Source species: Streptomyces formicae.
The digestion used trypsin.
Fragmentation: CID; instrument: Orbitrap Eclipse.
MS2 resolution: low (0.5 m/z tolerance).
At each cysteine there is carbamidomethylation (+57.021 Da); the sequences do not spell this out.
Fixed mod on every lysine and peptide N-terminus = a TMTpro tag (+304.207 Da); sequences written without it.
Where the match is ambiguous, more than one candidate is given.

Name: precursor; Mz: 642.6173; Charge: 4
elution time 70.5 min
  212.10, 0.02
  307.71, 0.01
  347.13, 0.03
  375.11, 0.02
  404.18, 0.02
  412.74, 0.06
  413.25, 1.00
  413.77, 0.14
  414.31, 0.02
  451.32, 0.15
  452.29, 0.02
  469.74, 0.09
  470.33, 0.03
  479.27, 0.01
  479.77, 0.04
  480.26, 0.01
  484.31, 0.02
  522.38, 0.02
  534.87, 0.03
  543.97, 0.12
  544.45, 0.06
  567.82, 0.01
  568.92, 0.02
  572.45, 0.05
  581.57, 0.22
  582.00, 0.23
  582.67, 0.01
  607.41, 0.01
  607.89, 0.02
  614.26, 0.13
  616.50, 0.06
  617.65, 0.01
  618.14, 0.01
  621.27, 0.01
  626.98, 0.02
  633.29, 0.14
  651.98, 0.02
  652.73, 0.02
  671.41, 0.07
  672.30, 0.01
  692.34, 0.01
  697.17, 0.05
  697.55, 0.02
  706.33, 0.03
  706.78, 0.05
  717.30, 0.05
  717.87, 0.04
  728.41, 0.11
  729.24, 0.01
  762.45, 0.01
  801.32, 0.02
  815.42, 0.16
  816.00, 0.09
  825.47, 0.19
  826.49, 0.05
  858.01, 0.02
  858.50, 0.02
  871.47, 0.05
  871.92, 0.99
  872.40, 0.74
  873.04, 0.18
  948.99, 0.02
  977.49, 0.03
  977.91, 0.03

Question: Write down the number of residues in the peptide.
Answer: The peptide has 18 residues.

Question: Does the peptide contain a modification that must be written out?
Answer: The answer is no.

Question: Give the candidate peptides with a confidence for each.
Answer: VIAEHIAEHEPVLPGGYK, 99%

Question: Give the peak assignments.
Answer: 404.18 = b1, 413.25 = y5 2+, 451.32 = y1, 452.29 = y1 13C, 469.74 = y6 2+, 484.31 = b6 2+, 543.97 = b12 3+, 582.00 = b13 3+, 614.26 = y2 or b14 3+, 633.29 = b15 3+, 671.41 = y3, 672.30 = y3 13C, 728.41 = y4, 729.24 = y4 13C, 815.42 = b12 2+, 825.47 = y5, 871.92 = b13 2+, 977.49 = b16 2+

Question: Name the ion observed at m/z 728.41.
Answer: m/z 728.41 corresponds to y4, i.e. the last 4 residues (GGYK), charge 1+.

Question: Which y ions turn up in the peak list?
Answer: y1, y3, y4, y5 and y6.

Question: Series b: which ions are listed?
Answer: b1, b6, b12, b13, b15 and b16.

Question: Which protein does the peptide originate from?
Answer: Putative prolyl aminopeptidase (KY5_0794c, A0A291Q2I3), residues 208 to 225.